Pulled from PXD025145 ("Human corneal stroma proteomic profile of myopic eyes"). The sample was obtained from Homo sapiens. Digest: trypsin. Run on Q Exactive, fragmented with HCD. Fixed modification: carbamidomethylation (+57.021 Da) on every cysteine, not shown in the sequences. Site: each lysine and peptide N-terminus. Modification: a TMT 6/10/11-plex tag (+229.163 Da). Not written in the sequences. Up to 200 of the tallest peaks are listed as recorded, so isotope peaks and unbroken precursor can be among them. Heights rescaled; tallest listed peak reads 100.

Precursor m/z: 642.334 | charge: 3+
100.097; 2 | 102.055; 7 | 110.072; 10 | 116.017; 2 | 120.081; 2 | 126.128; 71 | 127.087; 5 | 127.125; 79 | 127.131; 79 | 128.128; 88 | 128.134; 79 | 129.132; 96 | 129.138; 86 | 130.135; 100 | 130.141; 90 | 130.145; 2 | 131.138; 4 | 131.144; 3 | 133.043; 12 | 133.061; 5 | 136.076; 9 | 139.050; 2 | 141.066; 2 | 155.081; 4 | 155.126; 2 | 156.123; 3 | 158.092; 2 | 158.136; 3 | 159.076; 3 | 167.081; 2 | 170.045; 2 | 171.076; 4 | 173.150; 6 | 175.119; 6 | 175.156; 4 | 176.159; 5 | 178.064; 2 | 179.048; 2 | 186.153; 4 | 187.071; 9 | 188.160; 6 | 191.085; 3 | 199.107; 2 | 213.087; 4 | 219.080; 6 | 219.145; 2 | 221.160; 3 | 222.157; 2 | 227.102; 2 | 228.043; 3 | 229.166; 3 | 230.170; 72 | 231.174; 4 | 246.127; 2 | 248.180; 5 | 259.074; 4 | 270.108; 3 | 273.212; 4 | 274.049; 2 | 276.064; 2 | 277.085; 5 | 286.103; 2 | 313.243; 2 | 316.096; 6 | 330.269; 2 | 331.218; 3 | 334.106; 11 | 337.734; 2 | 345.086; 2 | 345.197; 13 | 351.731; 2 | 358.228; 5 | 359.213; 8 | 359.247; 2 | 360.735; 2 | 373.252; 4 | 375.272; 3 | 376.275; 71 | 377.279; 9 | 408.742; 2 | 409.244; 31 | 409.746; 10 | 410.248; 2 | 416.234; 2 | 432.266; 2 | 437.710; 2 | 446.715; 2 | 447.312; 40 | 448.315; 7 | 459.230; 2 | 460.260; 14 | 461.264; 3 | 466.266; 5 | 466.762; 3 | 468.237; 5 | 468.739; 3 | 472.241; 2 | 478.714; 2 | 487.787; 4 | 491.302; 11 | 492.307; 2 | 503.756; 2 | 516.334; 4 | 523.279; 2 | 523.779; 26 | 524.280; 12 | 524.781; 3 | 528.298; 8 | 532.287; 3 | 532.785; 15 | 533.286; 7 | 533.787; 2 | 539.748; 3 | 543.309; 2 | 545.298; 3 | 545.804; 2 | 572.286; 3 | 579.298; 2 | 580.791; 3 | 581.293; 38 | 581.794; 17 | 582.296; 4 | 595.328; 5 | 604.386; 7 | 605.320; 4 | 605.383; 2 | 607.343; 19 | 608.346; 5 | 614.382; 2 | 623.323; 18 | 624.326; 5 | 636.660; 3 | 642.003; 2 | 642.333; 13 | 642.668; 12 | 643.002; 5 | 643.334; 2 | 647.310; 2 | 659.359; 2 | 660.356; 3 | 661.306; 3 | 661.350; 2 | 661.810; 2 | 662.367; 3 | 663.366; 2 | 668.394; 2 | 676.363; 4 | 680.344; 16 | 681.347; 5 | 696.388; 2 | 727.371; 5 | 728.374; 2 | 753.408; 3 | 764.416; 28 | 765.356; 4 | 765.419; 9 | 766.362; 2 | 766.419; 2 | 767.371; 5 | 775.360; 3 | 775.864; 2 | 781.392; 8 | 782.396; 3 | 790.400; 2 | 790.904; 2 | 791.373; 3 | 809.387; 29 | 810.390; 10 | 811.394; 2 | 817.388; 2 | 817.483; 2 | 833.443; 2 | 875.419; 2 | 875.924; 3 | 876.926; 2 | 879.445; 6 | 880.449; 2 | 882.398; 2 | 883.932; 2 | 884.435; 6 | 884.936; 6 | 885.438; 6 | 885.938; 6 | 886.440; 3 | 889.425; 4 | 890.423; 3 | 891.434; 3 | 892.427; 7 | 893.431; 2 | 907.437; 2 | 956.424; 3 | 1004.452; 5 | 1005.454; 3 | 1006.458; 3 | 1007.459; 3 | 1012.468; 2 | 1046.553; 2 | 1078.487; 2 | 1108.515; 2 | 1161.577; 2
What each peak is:
376.275,y1 +K
491.302,y2 +D
604.386,y3 +L
764.416,y4 +C
879.445,y5 +N(+0.98)
1108.515,y7 +ND
345.197,b1 +D
351.731,b2 2+ +K
817.483,b3 +D
409.244,b3 2+
466.266,b4 2+ +N
1046.553,b5 +D
523.779,b5 2+
1161.577,b6 +N(+0.98)
581.293,b6 2+
661.306,b7 2+ +C
775.360,b9 2+ +LD
359.247,y1-NH3
572.286,b6-H2O 2+
636.660,precursor-NH3 3+
642.333,precursor 3+
133.043,Imm-C(cam)
230.170,cleaved tag
126.128,reporter
127.125,reporter
127.131,reporter
128.128,reporter
128.134,reporter
129.132,reporter
129.138,reporter
130.135,reporter
130.141,reporter
130.145,reporter
131.138,reporter
131.144,reporter
231.174,cleaved tag isotope
377.279,y1 isotope
409.746,b3 2+ isotope
410.248,b3 2+ 2nd isotope
492.307,y2 isotope
524.280,b5 2+ isotope
524.781,b5 2+ 2nd isotope
581.794,b6 2+ isotope
582.296,b6 2+ 2nd isotope
642.668,precursor 3+ isotope
643.002,precursor 3+ 2nd isotope
643.334,precursor 3+ 3rd isotope
661.810,b7 2+ isotope
765.419,y4 isotope
766.419,y4 2nd isotope
775.864,b9 2+ isotope
880.449,y5 isotope
Putative IDs:
1. DKDNDN(+0.98)CLDK (prob. 99%)
Formula: C71[13C]12H136N17[15N]3O29S
Calculated mass: 1923.9816 Da
Bonds covered: 9 of 9
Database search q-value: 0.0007
Species: Homo sapiens
Measured neutral mass: 1923.980 Da
Order taken from the database: none